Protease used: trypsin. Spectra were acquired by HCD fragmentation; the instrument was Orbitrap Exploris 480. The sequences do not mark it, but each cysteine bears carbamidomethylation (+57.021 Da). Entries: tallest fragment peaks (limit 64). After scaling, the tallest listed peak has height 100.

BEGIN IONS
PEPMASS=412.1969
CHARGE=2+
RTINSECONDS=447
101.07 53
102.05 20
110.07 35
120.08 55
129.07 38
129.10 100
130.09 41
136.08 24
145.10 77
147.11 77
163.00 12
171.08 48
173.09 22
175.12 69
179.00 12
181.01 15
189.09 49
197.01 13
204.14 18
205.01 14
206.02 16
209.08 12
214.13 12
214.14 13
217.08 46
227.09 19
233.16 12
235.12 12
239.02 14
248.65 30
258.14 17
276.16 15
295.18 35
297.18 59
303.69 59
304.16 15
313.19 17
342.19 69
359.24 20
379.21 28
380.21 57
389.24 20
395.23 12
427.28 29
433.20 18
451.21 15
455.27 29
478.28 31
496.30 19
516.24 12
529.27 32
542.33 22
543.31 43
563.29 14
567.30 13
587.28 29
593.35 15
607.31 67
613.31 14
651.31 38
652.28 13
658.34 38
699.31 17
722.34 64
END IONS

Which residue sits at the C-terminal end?
Lysine, K.

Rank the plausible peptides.
* TDAM[Oxidation]LEK 99%

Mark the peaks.
- 102.05: immonium E
- 129.10: y1-H2O
- 130.09: y1-NH3
- 147.11: y1
- 189.09: a2
- 217.08: b2
- 258.14: y2-H2O
- 276.16: y2
- 304.16: y5²⁺
- 389.24: y3
- 543.31: y5-CH4SO
- 607.31: y5
- 658.34: y6-CH4SO
- 722.34: y6

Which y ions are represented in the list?
y1, y2, y3, y5 and y6.